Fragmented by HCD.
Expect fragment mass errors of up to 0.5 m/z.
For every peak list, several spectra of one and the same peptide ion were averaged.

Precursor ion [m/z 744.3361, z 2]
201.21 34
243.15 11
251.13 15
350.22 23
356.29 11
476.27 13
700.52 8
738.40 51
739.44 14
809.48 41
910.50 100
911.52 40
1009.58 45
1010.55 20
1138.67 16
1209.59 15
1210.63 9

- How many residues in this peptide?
  13 amino acid residues.

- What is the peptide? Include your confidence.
  YDAEVTAYVEDGR
ID confidence: 99%

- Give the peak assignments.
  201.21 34 unknown
243.15 11 unknown
251.13 15 a2
350.22 23 b3
356.29 11 unknown
476.27 13 y4
700.52 8 unknown
738.40 51 y6
739.44 14 y6 iso1
809.48 41 y7
910.50 100 y8
911.52 40 y8 iso1
1009.58 45 y9
1010.55 20 y9 iso1
1138.67 16 y10
1209.59 15 y11
1210.63 9 y11 iso1

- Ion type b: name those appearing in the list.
  b3.

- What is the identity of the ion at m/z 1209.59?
  m/z 1209.59, ion y11, the last 11 residues (AEVTAYVEDGR), charge 1+.

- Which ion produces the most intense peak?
  Peak m/z 910.50 -> y8: the last 8 residues (TAYVEDGR), charge 1+.

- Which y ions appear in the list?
  y4, y6, y7, y8, y9, y10 and y11.